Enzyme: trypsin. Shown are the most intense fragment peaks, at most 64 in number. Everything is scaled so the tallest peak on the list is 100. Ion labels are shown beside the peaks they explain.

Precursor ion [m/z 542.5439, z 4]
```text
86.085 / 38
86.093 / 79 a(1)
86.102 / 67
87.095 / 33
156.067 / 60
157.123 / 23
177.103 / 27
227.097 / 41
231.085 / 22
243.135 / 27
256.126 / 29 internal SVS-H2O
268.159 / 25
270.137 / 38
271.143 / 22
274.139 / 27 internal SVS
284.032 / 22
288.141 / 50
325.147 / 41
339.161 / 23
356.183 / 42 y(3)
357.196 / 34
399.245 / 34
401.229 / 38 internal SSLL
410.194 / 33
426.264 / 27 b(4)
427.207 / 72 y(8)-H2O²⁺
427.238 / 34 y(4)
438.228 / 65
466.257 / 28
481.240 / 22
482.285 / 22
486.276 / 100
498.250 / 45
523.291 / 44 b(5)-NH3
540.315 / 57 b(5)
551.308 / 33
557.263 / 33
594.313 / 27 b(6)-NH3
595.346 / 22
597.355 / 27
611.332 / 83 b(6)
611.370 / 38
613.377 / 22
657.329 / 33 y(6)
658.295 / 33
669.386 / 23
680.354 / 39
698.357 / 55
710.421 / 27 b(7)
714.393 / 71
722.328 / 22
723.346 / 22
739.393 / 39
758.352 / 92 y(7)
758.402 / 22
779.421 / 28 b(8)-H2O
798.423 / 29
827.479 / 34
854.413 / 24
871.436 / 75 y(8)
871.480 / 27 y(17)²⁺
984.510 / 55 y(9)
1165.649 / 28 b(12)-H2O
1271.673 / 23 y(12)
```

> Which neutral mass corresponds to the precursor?
2166.146 Da, where the mass equals 4 times (m/z − 1.00728).

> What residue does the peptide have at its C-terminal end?
Residue: histidine (H).

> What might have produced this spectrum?
IALQNAVSVSSLLLTTEATVH 0.99

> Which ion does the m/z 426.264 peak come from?
The ion observed at m/z 426.264 is b(4). It represents the first 4 residues (IALQ), charge 1+.

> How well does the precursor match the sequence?
Using the theoretical m/z of 542.5547, one obtains an error of -19.9 ppm.